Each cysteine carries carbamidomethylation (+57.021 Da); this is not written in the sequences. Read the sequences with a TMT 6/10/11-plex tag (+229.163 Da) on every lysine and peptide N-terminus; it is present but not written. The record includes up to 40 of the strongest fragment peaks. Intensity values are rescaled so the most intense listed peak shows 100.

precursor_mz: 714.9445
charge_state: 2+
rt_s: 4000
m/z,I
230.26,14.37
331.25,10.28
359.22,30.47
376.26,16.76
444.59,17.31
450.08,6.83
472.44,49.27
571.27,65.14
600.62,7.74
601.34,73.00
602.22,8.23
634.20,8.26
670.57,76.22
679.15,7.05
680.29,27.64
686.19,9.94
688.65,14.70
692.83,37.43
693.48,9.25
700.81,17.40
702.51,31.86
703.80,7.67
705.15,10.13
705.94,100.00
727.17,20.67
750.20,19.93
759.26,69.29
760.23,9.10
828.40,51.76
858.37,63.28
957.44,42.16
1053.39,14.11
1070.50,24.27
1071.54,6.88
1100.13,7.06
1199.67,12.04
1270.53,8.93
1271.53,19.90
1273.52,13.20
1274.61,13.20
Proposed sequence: EIVVGTPQK - high
PTMs: only the fixed ones | Elemental formula: C59[13C]8H115N13[15N]2O18 | Matched intensity: 72% | Bond coverage: 7 of 8 | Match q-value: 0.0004 | Protein: Nuclear pore membrane glycoprotein 210 (Nup210, Q9QY81) | Position in protein: 1548-1556
Annotation: y1+ 376.26, y3+ 601.34, y4+ 702.51, y5+ 759.26, y6+ 858.37, y7+ 957.44, y8+ 1070.50, b1+ 359.22, b2+ 472.44, b3+ 571.27, b4+ 670.57, b5+ 727.17, b6+ 828.40, b8+ 1053.39, a1+ 331.25, parent-H2O++ 705.94, y3+ M+1 602.22, y5+ M+1 760.23, y8+ M+1 1071.54

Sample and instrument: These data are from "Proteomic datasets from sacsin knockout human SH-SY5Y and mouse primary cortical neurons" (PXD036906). Species: Mus musculus. Digested with trypsin. The fragments were produced by CID. Fragment m/z values are accurate only to about 0.5.